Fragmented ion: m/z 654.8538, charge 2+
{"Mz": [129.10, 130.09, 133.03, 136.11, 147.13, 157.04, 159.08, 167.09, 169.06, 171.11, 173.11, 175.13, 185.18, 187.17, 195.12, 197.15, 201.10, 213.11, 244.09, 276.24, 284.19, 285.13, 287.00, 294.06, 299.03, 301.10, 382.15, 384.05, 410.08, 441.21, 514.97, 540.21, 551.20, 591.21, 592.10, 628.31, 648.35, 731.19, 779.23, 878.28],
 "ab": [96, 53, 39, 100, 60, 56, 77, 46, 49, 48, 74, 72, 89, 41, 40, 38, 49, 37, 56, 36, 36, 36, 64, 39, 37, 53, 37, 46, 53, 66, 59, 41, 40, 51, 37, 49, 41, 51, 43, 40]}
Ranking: not identified
Measured neutral mass: 1307.693 Da

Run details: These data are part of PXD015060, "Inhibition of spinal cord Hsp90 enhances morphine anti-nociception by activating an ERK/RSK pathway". This one is from Mus musculus. The sample: material: spinal cord lysate; extract: SDS-PAGE gel slice, in-gel trypsin digest. The data come from Orbitrap Fusion Lumos. Fragment tolerance: 0.5 m/z.